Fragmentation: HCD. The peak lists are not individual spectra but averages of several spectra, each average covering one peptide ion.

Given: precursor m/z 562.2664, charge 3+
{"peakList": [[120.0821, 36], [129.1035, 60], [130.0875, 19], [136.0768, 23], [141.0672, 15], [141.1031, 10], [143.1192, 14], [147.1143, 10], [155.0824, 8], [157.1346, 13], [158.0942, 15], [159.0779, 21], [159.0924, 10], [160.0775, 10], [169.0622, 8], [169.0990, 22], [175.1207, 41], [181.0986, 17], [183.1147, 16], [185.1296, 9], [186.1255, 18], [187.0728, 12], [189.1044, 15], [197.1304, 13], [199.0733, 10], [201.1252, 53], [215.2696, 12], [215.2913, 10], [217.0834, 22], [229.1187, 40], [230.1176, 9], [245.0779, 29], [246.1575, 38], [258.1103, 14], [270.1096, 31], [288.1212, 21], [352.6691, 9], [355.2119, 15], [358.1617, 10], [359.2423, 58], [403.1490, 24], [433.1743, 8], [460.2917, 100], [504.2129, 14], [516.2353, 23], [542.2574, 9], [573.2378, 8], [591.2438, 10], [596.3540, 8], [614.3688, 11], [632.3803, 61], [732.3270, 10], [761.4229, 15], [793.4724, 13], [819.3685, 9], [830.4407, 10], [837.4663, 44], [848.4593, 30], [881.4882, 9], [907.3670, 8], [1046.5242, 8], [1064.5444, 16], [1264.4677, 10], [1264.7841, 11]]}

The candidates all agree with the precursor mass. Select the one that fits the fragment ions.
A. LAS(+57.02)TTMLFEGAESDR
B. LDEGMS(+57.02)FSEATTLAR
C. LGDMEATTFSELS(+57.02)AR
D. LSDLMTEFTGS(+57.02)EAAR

Option B. The b and y ion matches total 2 for A, 9 for B, 3 for C and 3 for D.

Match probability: 99%
Fragment assignments: 175.1207 is y1, 246.1575 is y2, 359.2423 is y3, 460.2917 is y4, 632.3803 is y6, 761.4229 is y7, 848.4593 is y8, 229.1187 is b2, 358.1617 is b3, 158.0942 is y1-NH3, 614.3688 is y6-H2O, 830.4407 is y8-H2O, 201.1252 is a2, 157.1346 is internal-LA-CO, 159.0779 is internal-EG-CO, 169.0622 is internal-EG-H2O, 185.1296 is internal-LA, 187.0728 is internal-EG, 199.0733 is internal-SE-H2O, 217.0834 is internal-SE, 245.0779 is internal-DE, 270.1096 is internal-SEA-H2O, 288.1212 is internal-SEA, 120.0821 is F immonium, 230.1176 is b2 isotope